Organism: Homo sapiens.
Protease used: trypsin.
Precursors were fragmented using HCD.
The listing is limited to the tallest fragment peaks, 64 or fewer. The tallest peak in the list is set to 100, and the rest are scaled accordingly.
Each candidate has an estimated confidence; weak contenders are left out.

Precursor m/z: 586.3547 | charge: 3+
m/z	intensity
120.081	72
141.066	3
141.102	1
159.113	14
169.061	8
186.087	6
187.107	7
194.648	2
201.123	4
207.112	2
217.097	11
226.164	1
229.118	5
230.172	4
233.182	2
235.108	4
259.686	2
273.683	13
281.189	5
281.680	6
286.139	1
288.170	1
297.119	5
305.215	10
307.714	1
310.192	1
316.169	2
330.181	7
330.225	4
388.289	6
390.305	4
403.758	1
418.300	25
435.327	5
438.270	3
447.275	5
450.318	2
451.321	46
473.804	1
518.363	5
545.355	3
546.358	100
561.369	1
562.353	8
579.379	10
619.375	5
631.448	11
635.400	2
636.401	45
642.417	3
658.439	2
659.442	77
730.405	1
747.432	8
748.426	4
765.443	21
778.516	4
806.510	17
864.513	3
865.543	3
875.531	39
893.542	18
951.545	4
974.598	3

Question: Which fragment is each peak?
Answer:
451.321 y1
226.164 y1^2
579.379 y2
636.401 y3
765.443 y4
864.513 y5
951.545 y6
418.300 b1
546.358 b2
659.442 b3
806.510 b4
893.542 b5
561.369 y2-H2O
562.353 y2-NH3
281.680 y2-NH3^2
619.375 y3-NH3
310.192 y3-NH3^2
747.432 y4-H2O
642.417 b3-NH3
875.531 b5-H2O
974.598 b6-H2O
390.305 a1
518.363 a2
631.448 a3
778.516 a4
865.543 a5
159.113 int SV-CO
186.087 int GQ
187.107 int SV
201.123 int VE-CO
207.112 int FS-CO
217.097 int FS-H2O
229.118 int VE
235.108 int FS
286.139 int VEG
120.081 immonium F
305.215 whole tag

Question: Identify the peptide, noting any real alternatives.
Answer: [TMTpro]-LQIFSVEGQK[TMTpro] (99%)

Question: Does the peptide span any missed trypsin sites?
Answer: It has none.

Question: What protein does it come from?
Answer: Structural maintenance of chromosomes flexible hinge domain-containing protein 1 (SMCHD1, A6NHR9), residues 1039 to 1048.

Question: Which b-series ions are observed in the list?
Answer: b1, b2, b3, b4 and b5.

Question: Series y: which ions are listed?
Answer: y1, y2, y3, y4, y5 and y6.